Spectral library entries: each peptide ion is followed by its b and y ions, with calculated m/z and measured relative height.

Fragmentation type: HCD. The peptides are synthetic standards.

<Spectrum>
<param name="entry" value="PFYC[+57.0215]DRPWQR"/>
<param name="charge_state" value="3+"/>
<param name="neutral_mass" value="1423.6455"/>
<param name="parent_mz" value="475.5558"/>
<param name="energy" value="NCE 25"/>
<mz>664.304 590.769 586.310 509.238 429.222 420.179 408.192 371.709 245.128 175.119</mz>
<intensity>98 100 3 10 2 2 1 7 11 2</intensity>
<ion>"y9++" "y8++" "y4+" "y7++" "y6++" "b6++" "b3+" "y5++" "b2+" "y1+"</ion>
</Spectrum>

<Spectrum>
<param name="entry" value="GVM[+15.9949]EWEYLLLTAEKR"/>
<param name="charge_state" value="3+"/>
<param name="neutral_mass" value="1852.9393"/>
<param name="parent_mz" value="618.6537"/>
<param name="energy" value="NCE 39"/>
<mz>1421.779 1235.699 1106.657 943.594 911.360 830.509 748.297 717.425 711.393 619.254 618.353 604.341 553.832 503.294 472.300 433.175 432.257 415.758 359.216 304.133 303.214 302.674 252.150 175.119 157.097</mz>
<intensity>5 18 26 28 2 61 4 84 2 2 4 100 3 34 3 5 13 4 6 20 54 10 2 42 36</intensity>
<ion>"y11+" "y10+" "y9+" "y8+" "b7+" "y7+" "b6+" "y6+" "y11++" "b5+" "y10++" "y5+" "y9++" "y4+" "y8++" "b4+" "y3+" "y7++" "y6++" "b3+" "y2+" "y5++" "y4++" "y1+" "b2+"</ion>
</Spectrum>

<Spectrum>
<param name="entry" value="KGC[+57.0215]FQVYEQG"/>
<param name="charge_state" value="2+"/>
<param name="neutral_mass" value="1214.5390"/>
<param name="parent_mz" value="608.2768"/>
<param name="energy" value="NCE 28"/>
<mz>1012.456 883.413 720.350 621.281 506.731 496.204 493.223 442.210 360.679 346.154 333.140 311.144 204.098</mz>
<intensity>50 64 100 21 7 6 7 8 6 3 6 6 36</intensity>
<ion>"b8+" "b7+" "b6+" "b5+" "b8++" "y4+" "b4+" "b7++" "b6++" "b3+" "y3+" "b5++" "y2+"</ion>
</Spectrum>

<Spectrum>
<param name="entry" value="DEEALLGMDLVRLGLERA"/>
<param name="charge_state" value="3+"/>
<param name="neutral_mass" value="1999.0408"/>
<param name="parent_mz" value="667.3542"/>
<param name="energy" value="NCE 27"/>
<mz>878.493 814.489 813.972 778.453 721.911 671.325 665.369 658.388 636.858 571.338 558.241 513.825 445.157 407.748 374.119 245.077</mz>
<intensity>25 22 32 39 70 5 100 1 9 4 14 3 22 1 15 19</intensity>
<ion>"y16++" "y7+" "y15++" "y14++" "y13++" "b6+" "y12++" "y6+" "y11++" "y10++" "b5+" "y9++" "b4+" "y7++" "b3+" "b2+"</ion>
</Spectrum>

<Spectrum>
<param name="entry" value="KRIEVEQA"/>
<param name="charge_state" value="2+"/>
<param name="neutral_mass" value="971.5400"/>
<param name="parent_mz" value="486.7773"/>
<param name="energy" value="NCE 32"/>
<mz>883.500 755.441 626.398 527.330 442.253 398.287 378.224 347.156 313.703 285.203 264.169 218.114</mz>
<intensity>7 100 48 50 22 3 20 2 7 8 4 12</intensity>
<ion>"b7+" "b6+" "b5+" "b4+" "b7++" "b3+" "b6++" "y3+" "b5++" "b2+" "b4++" "y2+"</ion>
</Spectrum>

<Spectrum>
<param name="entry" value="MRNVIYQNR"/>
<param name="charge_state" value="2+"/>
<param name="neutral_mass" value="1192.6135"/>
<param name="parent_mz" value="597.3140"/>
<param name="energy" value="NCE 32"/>
<mz>906.479 792.436 777.408 693.368 614.344 580.284 288.149 175.119</mz>
<intensity>100 25 25 75 75 100 25 75</intensity>
<ion>"y7+" "y6+" "b6+" "y5+" "b5+" "y4+" "b2+" "y1+"</ion>
</Spectrum>

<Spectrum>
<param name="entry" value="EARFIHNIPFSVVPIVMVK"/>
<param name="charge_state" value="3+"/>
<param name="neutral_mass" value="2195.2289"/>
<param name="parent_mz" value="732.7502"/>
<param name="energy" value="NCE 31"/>
<mz>1215.717 1118.664 981.526 971.596 910.515 884.564 868.442 785.495 755.912 754.399 706.378 686.427 656.844 617.341 613.327 608.362 539.793 491.267 476.290 434.725 377.703 377.222 246.181 147.113</mz>
<intensity>27 6 21 15 2 3 11 8 5 10 3 29 2 7 1 10 2 26 3 100 28 4 2 4</intensity>
<ion>"y11+" "y10+" "b8+" "y9+" "b16++" "y8+" "b7+" "y7+" "b13++" "b6+" "b12++" "y6+" "b11++" "b5+" "b10++" "y11++" "b9++" "b8++" "y4+" "b7++" "b6++" "y3+" "y2+" "y1+"</ion>
</Spectrum>

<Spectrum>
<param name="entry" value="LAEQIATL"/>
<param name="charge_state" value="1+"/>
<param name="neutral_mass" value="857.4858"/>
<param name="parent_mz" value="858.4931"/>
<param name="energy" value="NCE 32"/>
<mz>727.398 626.351 555.314 442.230 417.271 314.171 304.187 233.150 185.128</mz>
<intensity>3 8 27 100 2 34 1 7 35</intensity>
<ion>"b7+" "b6+" "b5+" "b4+" "y4+" "b3+" "y3+" "y2+" "b2+"</ion>
</Spectrum>

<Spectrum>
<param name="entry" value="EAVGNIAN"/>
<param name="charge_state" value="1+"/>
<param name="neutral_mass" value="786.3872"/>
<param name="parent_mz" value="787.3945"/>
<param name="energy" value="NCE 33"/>
<mz>655.341 587.315 584.304 471.220 357.177 317.182 300.155 204.098 201.087 133.061</mz>
<intensity>13 12 57 100 24 15 40 31 86 21</intensity>
<ion>"b7+" "y6+" "b6+" "b5+" "b4+" "y3+" "b3+" "y2+" "b2+" "y1+"</ion>
</Spectrum>

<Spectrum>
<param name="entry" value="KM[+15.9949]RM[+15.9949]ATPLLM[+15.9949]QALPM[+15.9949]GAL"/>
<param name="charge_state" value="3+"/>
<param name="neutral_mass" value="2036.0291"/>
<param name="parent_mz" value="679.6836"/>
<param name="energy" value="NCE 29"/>
<mz>1533.795 1221.615 1074.580 961.496 953.474 917.956 889.445 816.428 767.401 751.359 710.859 688.370 675.341 617.333 611.311 537.794 504.249 481.252 407.196 260.160 203.139 132.102</mz>
<intensity>2 2 3 2 3 10 4 2 100 4 62 2 20 2 11 7 41 4 2 3 6 16</intensity>
<ion>"b13+" "b10+" "b9+" "b8+" "b17++" "b16++" "b15++" "y8+" "b13++" "b6+" "b12++" "y7+" "b11++" "y6+" "b10++" "b9++" "y5+" "b8++" "y4+" "y3+" "y2+" "y1+"</ion>
</Spectrum>

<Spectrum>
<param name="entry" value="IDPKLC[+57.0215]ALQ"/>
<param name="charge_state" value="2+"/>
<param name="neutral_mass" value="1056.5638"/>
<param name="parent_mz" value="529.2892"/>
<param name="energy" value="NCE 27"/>
<mz>944.487 911.502 829.460 798.418 727.381 491.228 415.234 399.713 260.160 229.118 147.076</mz>
<intensity>16 22 100 33 5 4 56 8 14 49 74</intensity>
<ion>"y8+" "b8+" "y7+" "b7+" "b6+" "y4+" "y7++" "b7++" "y2+" "b2+" "y1+"</ion>
</Spectrum>

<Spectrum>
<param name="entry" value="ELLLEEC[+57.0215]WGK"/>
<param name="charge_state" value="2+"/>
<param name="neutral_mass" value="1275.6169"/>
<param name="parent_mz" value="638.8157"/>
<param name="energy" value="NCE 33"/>
<mz>1034.498 921.413 808.329 679.287 550.244 461.210 390.214 356.218 243.134 204.134 147.113</mz>
<intensity>39 80 100 38 30 8 34 22 93 23 49</intensity>
<ion>"y8+" "y7+" "y6+" "y5+" "y4+" "y7++" "y3+" "b3+" "b2+" "y2+" "y1+"</ion>
</Spectrum>

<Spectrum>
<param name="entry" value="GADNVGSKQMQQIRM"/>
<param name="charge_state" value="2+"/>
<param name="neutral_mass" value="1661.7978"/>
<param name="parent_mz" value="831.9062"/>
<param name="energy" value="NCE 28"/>
<mz>1357.653 1206.608 1149.587 1062.555 934.460 857.411 806.401 767.877 757.381 710.363 679.330 675.361 653.342 603.808 601.258 547.302 457.204 429.209 419.243 365.180 358.136 306.159</mz>
<intensity>8 100 23 23 46 8 31 38 31 69 8 31 23 23 8 8 31 23 15 15 23 23</intensity>
<ion>"b13+" "y10+" "y9+" "y8+" "y7+" "b9+" "y6+" "y13++" "b14++" "y12++" "b13++" "y5+" "y11++" "y10++" "b7+" "y4+" "b5+" "b9++" "y3+" "b8++" "b4+" "y2+"</ion>
</Spectrum>

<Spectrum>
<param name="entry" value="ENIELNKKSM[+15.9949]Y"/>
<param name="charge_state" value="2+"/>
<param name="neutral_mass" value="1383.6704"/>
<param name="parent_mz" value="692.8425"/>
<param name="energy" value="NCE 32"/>
<mz>1141.592 1056.568 1028.508 969.536 899.466 786.381 672.339 628.321 602.306 599.304 571.300 544.244 528.788 514.758 486.219 485.272 450.236 416.149 357.177 329.117 244.093 182.081</mz>
<intensity>8 3 33 5 33 29 16 9 12 3 16 24 3 6 14 3 8 8 24 10 100 6</intensity>
<ion>"y9+" "b9+" "y8+" "b8+" "y7+" "y6+" "y5+" "y10++" "b10++" "b5+" "y9++" "y4+" "b9++" "y8++" "b4+" "b8++" "y7++" "y3+" "b3+" "y2+" "b2+" "y1+"</ion>
</Spectrum>